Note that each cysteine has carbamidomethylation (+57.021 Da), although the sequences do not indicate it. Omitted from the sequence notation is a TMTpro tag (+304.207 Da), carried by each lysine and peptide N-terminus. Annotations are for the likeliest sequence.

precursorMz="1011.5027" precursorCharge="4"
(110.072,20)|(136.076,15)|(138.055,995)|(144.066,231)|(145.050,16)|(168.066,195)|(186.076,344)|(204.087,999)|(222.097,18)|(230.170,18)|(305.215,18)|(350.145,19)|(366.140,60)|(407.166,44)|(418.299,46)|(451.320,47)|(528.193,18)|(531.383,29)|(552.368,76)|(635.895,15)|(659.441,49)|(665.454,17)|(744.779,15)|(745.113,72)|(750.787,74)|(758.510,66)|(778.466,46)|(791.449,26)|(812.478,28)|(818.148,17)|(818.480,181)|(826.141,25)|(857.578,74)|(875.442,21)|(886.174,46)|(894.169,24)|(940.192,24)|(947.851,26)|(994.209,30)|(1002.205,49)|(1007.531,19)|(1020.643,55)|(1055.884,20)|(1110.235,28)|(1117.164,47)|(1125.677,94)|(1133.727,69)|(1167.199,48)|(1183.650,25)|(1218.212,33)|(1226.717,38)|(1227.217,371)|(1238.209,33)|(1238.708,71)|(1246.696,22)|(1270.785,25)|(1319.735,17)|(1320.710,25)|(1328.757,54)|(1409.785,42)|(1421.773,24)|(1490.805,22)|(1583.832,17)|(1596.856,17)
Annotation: imm(H) (110.072) | imm(Y) (136.076) | HexNAc fragment oxonium (138.055) | HexNAc fragment oxonium (144.066) | HexNAc-2H2O oxonium (168.066) | HexNAc-H2O oxonium (186.076) | HexNAc oxonium (204.087) | intact tag (305.215) | HexHexNAc oxonium (366.140) | b1 (418.299) | y1 (451.320) | Hex2HexNAc oxonium (528.193) | b2 (531.383) | y2 (552.368) | b8(2+) (635.895) | b3 (659.441) | y3 (665.454) | Y0(3+) (750.787) | b4 (758.510) | Y1(3+) (818.480) | b5 (857.578) | Y2(3+) (886.174) | Y3(3+) (940.192) | Y4(3+) (994.209) | b6 (1020.643) | Y0(2+) (1125.677) | b7 (1133.727) | Y1(2+) (1227.217) | b8 (1270.785) | Y2(2+) (1328.757) | Y3(2+) (1409.785) | Y4(2+) (1490.805)
Shortlist:
- LLQVVYLHSNNITK with an N-glycan of about 1793 Da, composition not settled (0.90)
Measured neutral mass: 4041.982 Da

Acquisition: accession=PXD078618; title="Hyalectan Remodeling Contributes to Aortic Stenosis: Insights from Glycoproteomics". Source organism: Homo sapiens. Conditions of this sample: material: aortic valve leaflet; extract: guanidine HCl extract, glycopeptide enriched (HILIC-Z); multiplexed groups: control valve, noncalcified and calcified regions of diseased valve, pooled reference. The proteins were cleaved with trypsin. MS instrument: Orbitrap Ascend | fragmentation: HCD.